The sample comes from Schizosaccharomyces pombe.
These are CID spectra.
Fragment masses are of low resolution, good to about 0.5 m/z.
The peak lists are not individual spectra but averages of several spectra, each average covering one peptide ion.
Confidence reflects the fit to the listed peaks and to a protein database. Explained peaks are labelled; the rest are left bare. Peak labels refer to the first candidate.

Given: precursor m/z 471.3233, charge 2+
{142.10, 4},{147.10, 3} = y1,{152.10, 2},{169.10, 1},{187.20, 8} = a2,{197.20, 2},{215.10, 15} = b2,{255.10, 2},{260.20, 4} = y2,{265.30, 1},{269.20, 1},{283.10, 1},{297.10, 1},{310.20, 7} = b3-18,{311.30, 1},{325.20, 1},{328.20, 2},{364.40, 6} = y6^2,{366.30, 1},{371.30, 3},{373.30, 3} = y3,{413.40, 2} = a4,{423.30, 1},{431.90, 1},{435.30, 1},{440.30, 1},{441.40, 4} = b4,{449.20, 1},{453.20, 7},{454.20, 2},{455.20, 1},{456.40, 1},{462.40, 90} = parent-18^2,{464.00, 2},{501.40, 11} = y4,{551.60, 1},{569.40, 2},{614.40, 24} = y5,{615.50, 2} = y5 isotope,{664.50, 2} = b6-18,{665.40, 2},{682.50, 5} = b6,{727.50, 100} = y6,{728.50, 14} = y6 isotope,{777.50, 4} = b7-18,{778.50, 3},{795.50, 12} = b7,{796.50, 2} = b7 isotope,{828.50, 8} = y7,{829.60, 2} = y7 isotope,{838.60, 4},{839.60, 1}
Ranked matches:
#1 LTLLQLLK (prob. 99%)
Modifications: none; Molecular formula: C45H84N10O11; Species: Schizosaccharomyces pombe; Order not shown by the fragments: none